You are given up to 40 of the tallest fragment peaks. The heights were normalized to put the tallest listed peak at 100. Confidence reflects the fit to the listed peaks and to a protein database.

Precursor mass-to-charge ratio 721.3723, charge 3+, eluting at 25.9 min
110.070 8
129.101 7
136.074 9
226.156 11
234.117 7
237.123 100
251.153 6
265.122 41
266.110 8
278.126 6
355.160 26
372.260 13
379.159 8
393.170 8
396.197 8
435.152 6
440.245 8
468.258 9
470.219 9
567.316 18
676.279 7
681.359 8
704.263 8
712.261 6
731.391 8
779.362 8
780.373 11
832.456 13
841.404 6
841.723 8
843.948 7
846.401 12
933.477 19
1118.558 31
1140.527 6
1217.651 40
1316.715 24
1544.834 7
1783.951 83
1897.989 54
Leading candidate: TYNPAADLVVGQTTEETPKK [99%]
Modifications: none; Calculated monoisotopic mass: 2161.0903 Da; Backbone bonds with an ion: 11 of 19; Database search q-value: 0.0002
Ions assigned: 129.101 is y_1-H2O, 136.074 is imm Y, 226.156 is internal PK, 237.123 is a_2, 265.122 is b_2, 355.160 is internal PAAD, 372.260 is y_3, 379.159 is b_3, 567.316 is internal PAADLV, 731.391 is y_6, 832.456 is y_7, 843.948 is y_16++, 846.401 is b_8, 933.477 is y_8, 1118.558 is y_10, 1217.651 is y_11, 1316.715 is y_12, 1544.834 is y_14, 1783.951 is y_17, 1897.989 is y_18

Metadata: Conditions of this sample: organism: Hordeum vulgare; strain: Golden Promise; material: embryo; extract: phosphopeptide enrichment (HAMMOC, titania). Enzyme: trypsin. Measured on TripleTOF 5600.